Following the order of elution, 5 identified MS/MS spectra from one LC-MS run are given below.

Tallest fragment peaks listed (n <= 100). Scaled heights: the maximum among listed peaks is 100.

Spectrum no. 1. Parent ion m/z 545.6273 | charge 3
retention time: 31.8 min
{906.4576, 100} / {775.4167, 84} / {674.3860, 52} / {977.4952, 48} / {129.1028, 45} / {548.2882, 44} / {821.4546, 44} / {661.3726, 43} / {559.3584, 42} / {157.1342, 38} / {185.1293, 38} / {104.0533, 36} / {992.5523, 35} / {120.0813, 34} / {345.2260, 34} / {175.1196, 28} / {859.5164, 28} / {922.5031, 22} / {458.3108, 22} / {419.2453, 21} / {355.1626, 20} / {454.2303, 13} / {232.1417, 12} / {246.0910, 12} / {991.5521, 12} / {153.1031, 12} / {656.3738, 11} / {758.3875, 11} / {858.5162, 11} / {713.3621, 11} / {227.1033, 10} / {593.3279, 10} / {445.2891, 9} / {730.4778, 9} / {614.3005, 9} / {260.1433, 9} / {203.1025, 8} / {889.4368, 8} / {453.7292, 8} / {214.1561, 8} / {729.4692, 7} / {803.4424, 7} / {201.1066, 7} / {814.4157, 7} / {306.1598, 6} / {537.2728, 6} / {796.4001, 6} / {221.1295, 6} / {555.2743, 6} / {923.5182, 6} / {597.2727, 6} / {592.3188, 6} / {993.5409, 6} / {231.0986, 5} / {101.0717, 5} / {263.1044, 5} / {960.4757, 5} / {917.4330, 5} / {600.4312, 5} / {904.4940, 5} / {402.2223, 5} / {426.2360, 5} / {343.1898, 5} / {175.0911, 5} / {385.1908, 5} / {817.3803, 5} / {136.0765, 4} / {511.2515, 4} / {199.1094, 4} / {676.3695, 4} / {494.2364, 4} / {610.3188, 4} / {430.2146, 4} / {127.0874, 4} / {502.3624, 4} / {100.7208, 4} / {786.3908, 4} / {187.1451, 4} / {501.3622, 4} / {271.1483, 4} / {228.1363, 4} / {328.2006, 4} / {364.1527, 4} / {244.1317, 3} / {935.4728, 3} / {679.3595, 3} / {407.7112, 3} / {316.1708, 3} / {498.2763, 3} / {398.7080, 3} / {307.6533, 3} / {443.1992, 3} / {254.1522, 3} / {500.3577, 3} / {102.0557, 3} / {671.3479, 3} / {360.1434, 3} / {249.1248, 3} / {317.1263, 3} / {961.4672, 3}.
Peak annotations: 175.1196 is y1, 232.1417 is y2, 345.2260 is y3, 458.3108 is y4, 559.3584 is y5, 674.3860 is y6, 821.4546 is y7, 922.5031 is y8, 260.1433 is b2, 614.3005 is b5, 307.6533 is b5++, 713.3621 is b6, 814.4157 is b7, 407.7112 is b7++, 328.2006 is y3-NH3, 656.3738 is y6-H2O, 803.4424 is y7-H2O, 402.2223 is y7-H2O++, 904.4940 is y8-H2O, 679.3595 is y12-H2O++, 597.2727 is b5-NH3, 796.4001 is b7-H2O, 398.7080 is b7-H2O++, 355.1626 is internal PEQ, 364.1527 is internal TFD, 454.2303 is internal PEQV, 101.0717 is immonium Q, 102.0557 is immonium E, 104.0533 is immonium M, 120.0813 is immonium F
Best hit: MKPEQVTFDTLLGR
Conf.: 0.99
Modifications: none
Calculated mass: 1633.8498 Da
Species: Nitratidesulfovibrio vulgaris
Apparently also in the isolation window: LAMNLELMR (2+, m/z 545.79): 185.1293 is b2, 306.1598 is y2, 316.1708 is b3, 419.2453 is y3, 430.2146 is b4, 548.2882 is y4, 661.3726 is y5, 775.4167 is y6, 906.4576 is y7, 977.4952 is y8

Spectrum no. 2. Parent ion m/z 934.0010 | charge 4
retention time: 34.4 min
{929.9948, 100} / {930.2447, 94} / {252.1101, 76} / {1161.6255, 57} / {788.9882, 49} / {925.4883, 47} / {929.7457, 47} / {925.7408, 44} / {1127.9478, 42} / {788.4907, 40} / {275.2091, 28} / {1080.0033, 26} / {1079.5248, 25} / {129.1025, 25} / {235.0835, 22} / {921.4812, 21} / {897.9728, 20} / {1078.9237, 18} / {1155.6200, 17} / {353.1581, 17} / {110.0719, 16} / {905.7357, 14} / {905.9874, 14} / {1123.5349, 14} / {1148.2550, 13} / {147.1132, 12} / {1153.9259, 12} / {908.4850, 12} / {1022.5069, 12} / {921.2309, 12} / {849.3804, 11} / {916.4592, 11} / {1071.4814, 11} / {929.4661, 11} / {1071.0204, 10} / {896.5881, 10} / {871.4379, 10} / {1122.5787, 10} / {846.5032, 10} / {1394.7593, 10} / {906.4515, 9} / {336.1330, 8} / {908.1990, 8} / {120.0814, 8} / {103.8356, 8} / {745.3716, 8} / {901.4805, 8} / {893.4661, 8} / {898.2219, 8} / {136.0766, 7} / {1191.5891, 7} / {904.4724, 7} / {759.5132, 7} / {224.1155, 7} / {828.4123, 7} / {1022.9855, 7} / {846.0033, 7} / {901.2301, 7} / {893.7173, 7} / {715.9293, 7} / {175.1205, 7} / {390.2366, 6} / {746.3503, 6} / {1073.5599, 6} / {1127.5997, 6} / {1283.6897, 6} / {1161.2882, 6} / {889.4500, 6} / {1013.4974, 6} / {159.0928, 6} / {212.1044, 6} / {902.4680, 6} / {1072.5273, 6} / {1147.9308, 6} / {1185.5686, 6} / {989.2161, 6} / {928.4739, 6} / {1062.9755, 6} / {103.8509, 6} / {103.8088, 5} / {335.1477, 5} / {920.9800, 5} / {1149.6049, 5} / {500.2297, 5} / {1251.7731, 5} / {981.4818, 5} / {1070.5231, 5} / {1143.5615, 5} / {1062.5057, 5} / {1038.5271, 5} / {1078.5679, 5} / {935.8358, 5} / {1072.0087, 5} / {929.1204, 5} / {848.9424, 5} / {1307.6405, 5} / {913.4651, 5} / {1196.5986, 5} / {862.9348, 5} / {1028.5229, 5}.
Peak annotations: 147.1132 is y1, 275.2091 is y2, 390.2366 is y3, 759.5132 is y6, 1251.7731 is y10, 788.4907 is y13++, 846.0033 is y14++, 1078.5679 is y27+++, 1127.5997 is y28+++, 1161.2882 is y29+++, 252.1101 is b2, 353.1581 is b3, 500.2297 is b4, 871.4379 is b15++, 129.1025 is y1-H2O, 235.0835 is b2-NH3, 335.1477 is b3-H2O, 336.1330 is b3-NH3, 862.9348 is b15-NH3++, 224.1155 is a2, 929.7457 is precursor-NH3++++, 110.0719 is immonium H, 120.0814 is immonium F, 159.0928 is immonium W, 788.9882 is y13++ M+1, 846.5032 is y14++ M+1, 929.9948 is precursor-NH3++++ M+1, 930.2447 is precursor-NH3++++ M+2
Best hit: NHTFGNVLERPFSEIWDDPNIELLHKLKDKK
Conf.: 0.90
Modifications: none
Calculated mass: 3731.9424 Da
Species: Nitratidesulfovibrio vulgaris

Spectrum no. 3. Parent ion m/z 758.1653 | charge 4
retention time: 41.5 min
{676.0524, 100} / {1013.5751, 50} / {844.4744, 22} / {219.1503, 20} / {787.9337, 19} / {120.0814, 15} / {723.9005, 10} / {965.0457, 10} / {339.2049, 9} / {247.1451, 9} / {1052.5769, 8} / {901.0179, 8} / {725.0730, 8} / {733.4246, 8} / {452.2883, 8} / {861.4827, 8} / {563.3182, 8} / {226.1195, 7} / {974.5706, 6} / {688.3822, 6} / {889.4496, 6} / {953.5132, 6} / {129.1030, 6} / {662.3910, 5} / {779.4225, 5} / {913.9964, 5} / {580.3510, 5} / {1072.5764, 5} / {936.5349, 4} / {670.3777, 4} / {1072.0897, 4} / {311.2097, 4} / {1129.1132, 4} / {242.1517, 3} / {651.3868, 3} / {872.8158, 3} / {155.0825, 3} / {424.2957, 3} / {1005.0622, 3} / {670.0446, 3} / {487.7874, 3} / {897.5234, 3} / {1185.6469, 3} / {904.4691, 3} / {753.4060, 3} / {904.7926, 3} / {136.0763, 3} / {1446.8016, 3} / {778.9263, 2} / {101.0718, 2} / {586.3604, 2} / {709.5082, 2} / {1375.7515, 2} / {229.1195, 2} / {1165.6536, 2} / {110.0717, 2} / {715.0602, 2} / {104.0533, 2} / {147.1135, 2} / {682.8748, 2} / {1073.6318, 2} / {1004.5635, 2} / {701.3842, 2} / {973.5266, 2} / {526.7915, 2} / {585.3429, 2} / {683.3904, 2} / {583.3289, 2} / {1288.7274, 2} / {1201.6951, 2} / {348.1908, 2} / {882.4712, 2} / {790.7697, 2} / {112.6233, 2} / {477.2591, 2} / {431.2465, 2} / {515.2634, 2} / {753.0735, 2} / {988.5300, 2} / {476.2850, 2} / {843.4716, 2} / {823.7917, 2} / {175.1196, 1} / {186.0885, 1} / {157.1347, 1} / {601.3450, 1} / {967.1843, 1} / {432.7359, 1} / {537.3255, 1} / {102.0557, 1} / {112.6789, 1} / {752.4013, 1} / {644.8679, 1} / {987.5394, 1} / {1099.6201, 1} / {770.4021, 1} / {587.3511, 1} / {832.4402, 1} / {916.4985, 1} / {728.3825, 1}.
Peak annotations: 175.1196 is y1, 787.9337 is y14++, 916.4985 is y16++, 1072.0897 is y19++, 715.0602 is y19+++, 1129.1132 is y20++, 753.0735 is y20+++, 1185.6469 is y21++, 790.7697 is y21+++, 823.7917 is y22+++, 872.8158 is y23+++, 229.1195 is b2, 778.9263 is y14-H2O++, 1375.7515 is b25-H2O++, 101.0718 is immonium Q, 102.0557 is immonium E, 104.0533 is immonium M, 120.0814 is immonium F, 753.4060 is y20+++ M+1
Best hit: IDGQFVINPTIKEMERSDLNIVLAASR
Conf.: 0.90
Modifications: none
Calculated mass: 3028.6016 Da
Species: Nitratidesulfovibrio vulgaris
Apparently also in the isolation window: VFPGALLQASSGAVLQAVSKNSK (3+, m/z 758.10): 147.1135 is y1, 247.1451 is b2, 348.1908 is y3, 476.2850 is y4, 563.3182 is y5, 585.3429 is b6, 662.3910 is y6, 733.4246 is y7, 861.4827 is y8, 897.5234 is b9, 974.5706 is y9, 1073.6318 is y10, 1201.6951 is y12, 1288.7274 is y13, 1446.8016 is y15

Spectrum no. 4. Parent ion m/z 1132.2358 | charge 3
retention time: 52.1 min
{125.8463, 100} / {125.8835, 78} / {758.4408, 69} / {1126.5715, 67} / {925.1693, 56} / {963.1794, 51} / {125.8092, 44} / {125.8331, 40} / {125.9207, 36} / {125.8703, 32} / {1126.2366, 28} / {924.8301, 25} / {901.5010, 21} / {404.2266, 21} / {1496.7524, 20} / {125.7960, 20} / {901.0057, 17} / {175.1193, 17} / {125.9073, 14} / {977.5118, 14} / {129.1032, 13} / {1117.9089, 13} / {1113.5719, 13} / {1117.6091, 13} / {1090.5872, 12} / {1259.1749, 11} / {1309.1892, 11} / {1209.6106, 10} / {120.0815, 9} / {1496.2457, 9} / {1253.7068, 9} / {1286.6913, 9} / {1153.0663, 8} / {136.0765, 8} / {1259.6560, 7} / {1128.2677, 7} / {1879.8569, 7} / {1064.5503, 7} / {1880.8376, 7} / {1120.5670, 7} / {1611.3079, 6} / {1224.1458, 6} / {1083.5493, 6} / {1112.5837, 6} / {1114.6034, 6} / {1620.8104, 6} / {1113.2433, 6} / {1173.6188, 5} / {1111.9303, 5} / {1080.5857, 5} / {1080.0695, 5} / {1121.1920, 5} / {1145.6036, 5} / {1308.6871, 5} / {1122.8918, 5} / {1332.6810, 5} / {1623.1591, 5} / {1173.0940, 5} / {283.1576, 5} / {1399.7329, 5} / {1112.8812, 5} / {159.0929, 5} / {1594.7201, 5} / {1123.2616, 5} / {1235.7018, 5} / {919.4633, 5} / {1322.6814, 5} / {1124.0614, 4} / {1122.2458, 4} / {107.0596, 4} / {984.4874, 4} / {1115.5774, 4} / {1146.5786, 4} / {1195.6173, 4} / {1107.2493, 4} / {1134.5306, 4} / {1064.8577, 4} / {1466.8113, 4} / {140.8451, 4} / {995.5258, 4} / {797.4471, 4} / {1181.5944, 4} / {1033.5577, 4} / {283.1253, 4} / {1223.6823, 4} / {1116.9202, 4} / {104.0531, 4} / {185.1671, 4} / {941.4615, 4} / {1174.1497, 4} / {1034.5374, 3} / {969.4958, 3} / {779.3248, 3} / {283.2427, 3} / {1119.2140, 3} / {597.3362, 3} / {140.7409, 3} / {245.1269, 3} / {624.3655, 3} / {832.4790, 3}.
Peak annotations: 175.1193 is y1, 404.2266 is y4, 977.5118 is y9, 1090.5872 is y10, 758.4408 is y14++, 901.0057 is y17++, 1080.0695 is y21++, 1173.0940 is y22++, 1259.1749 is y24++, 1308.6871 is y25++, 779.3248 is b7, 1594.7201 is b15, 1879.8569 is b18, 1153.0663 is b22++, 1209.6106 is b23++, 1496.2457 is b28++, 245.1269 is y2-NH3, 1286.6913 is y12-NH3, 1322.6814 is b25-H2O++, 1126.2366 is precursor-H2O+++, 1126.5715 is precursor-NH3+++, 104.0531 is immonium M, 120.0815 is immonium F, 159.0929 is immonium W, 901.5010 is y17++ M+1, 1309.1892 is y25++ M+1, 1496.7524 is b28++ M+1
Best hit: FGMGDDRVATWAASEGIDVLGRLPFSLEAASR
Conf.: 0.90
Modifications: none
Calculated mass: 3393.6776 Da
Species: Nitratidesulfovibrio vulgaris

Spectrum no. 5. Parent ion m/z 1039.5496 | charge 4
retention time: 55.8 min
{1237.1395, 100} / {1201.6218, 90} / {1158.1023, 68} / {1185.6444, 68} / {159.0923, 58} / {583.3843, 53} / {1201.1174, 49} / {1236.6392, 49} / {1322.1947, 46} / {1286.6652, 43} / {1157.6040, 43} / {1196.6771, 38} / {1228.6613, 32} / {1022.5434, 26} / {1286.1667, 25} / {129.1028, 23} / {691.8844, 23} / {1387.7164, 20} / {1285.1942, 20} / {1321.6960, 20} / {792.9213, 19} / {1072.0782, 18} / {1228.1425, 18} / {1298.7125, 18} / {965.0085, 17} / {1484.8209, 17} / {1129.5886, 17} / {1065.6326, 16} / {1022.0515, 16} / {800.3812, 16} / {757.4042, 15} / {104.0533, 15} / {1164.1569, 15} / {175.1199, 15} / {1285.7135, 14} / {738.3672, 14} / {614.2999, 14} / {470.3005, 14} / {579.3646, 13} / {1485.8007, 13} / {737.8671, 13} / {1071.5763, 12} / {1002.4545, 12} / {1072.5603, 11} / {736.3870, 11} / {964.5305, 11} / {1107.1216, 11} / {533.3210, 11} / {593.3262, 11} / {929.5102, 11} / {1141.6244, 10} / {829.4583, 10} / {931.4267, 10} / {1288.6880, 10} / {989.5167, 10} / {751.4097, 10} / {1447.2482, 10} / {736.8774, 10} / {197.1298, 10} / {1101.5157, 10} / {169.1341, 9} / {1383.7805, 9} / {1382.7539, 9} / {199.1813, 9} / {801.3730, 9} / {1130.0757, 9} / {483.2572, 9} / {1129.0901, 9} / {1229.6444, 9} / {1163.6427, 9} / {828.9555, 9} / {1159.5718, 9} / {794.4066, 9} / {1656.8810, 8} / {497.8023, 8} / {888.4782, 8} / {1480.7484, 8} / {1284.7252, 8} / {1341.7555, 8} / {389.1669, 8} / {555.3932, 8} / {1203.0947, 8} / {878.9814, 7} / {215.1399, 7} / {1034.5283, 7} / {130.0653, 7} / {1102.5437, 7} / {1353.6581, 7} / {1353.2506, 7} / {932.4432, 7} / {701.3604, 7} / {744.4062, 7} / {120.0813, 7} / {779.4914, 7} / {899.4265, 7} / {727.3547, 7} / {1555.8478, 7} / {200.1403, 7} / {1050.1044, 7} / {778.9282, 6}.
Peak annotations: 175.1199 is y1, 579.3646 is y4, 751.4097 is y6, 888.4782 is y7, 989.5167 is y8, 1185.6444 is y10, 593.3262 is y10++, 1298.7125 is y11, 1484.8209 is y12, 1555.8478 is y13, 1656.8810 is y14, 828.9555 is y14++, 964.5305 is y17++, 1022.0515 is y18++, 1071.5763 is y19++, 1129.0901 is y20++, 1157.6040 is y21++, 1201.1174 is y22++, 1236.6392 is y23++, 1286.1667 is y24++, 1321.6960 is y25++, 470.3005 is b4, 583.3843 is b5, 497.8023 is b10++, 1065.6326 is b11, 533.3210 is b11++, 1196.6771 is b12, 1382.7539 is b13, 691.8844 is b13++, 757.4042 is b14++, 792.9213 is b15++, 200.1403 is y3-NH3++, 555.3932 is a5, 169.1341 is internal PV-CO, 197.1298 is internal PV, 389.1669 is internal AMW, 483.2572 is internal PVSAGA, 104.0533 is immonium M, 159.0923 is immonium W, 829.4583 is y14++ M+1, 1072.0782 is y19++ M+1, 1129.5886 is y20++ M+1, 1158.1023 is y21++ M+1, 1201.6218 is y22++ M+1, 1237.1395 is y23++ M+1, 1286.6652 is y24++ M+1, 1322.1947 is y25++ M+1
Best hit: KVELLPVSAGAMWMAVASGDVDATVTAWLPVTHGDYLKR
Conf.: 0.99
Modifications: none
Calculated mass: 4154.1333 Da
Species: Nitratidesulfovibrio vulgaris

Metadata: Species in the dataset: Nitratidesulfovibrio vulgaris str. Hildenborough and Methanococcus maripaludis S2. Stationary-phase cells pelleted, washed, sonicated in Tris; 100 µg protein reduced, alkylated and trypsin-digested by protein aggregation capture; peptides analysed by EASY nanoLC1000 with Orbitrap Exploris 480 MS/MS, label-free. Conditions of this sample: material: whole cells; medium: CCMA medium, anaerobic, 37 °C; time: stationary phase. Protein cleavage by trypsin. Instrument: Orbitrap Exploris 480 (fragmentation by HCD).